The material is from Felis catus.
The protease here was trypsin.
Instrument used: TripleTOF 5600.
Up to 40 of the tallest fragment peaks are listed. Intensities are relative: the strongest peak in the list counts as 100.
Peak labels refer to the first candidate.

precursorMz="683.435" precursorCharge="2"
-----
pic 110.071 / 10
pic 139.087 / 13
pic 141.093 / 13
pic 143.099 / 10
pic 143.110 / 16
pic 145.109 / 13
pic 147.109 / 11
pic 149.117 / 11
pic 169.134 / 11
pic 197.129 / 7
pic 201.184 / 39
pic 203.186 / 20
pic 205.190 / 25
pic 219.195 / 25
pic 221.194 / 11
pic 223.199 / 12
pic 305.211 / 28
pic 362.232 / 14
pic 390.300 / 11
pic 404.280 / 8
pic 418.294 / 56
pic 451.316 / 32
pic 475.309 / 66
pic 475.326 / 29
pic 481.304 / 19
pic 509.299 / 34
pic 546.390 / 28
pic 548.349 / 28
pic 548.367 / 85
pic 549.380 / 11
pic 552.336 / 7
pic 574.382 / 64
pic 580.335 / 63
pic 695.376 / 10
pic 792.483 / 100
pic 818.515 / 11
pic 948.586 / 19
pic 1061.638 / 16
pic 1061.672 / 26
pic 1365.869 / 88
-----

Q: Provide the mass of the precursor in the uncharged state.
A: Neutral mass = 2 × (m/z − 1.00728) = 1364.855 Da.

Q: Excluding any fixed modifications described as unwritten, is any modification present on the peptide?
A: Yes, this peptide has an iTRAQ 8-plex tag on the N-terminus and an iTRAQ 8-plex tag on K7.

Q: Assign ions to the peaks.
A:
ion	m/z
y1 +K[+304.2054]	451.316
y2 +P	548.367
y4 +PF	792.483
y6 +GV	948.586
b1 +[+304.2054]-I	418.294
b2 +G	475.326
b3 +V	574.382
b5 +PF	818.515
a1	390.300
a3	546.390
precursor	1365.869
whole tag	305.211

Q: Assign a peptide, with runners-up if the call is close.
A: [+304.2054]-IGVPFPK[+304.2054]
ID confidence: 95%

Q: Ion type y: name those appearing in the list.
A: y1, y2, y4 and y6.

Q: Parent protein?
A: MOB kinase activator 1B (MOB1B, A0ABI7X7R4), residues 150 to 156.

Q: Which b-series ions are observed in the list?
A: b1, b2, b3 and b5.

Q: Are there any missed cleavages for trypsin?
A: None.